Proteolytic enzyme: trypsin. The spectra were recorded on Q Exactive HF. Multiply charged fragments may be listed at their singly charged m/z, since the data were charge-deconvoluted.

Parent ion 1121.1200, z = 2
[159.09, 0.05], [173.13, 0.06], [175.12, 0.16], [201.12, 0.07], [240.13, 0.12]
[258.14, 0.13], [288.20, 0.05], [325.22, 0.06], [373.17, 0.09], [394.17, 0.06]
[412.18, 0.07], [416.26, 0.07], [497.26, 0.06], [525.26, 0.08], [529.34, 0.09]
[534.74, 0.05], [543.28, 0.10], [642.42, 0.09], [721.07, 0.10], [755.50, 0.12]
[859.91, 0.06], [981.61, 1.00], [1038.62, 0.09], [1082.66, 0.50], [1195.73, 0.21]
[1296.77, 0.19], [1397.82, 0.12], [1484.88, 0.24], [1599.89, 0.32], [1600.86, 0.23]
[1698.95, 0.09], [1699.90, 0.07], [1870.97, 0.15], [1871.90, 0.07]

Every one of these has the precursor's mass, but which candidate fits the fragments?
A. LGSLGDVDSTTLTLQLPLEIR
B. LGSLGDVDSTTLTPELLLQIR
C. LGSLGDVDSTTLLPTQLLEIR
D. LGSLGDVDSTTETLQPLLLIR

B

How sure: confident
Peak annotations:
internal SL-CO 173.13
y1 175.12
internal SL 201.12
b3-H2O 240.13
b3 258.14
y2 288.20
y3 416.26
b6-H2O 525.26
y4 529.34
b6 543.28
y5 642.42
y6 755.50
y8 981.61
y9 1082.66
y10 1195.73
y11 1296.77
y12 1397.82
y13 1484.88
y14 1599.89
y15 1698.95
y17 1870.97